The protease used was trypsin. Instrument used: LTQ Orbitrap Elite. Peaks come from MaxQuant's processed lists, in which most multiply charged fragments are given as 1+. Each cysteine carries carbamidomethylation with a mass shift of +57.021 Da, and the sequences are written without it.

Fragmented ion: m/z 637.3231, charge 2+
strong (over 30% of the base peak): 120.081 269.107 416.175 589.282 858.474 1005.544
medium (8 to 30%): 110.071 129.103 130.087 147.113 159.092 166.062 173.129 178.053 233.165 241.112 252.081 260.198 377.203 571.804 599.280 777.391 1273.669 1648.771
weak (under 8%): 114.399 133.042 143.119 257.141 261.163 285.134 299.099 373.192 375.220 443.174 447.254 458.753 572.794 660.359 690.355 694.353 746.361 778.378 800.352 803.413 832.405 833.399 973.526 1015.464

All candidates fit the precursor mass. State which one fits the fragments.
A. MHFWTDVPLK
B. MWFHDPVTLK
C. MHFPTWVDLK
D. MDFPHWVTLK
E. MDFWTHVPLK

C
Matching the b and y ions to the spectrum gives 7 for A, 3 for B, 9 for C, 3 for D and 3 for E.

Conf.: 99%
Fragment matches: 110.071 imm. H; 120.081 imm. F; 129.103 y_1-H2O; 130.087 y_1-NH3; 147.113 y_1; 159.092 imm. W; 241.112 a_2; 257.141 internal-HF-CO; 260.198 y_2; 269.107 b_2; 285.134 internal-HF; 375.220 y_3; 416.175 b_3; 571.804 y_9 2+; 599.280 internal-PTWVD; 800.352 b_6; 858.474 y_7; 1005.544 y_8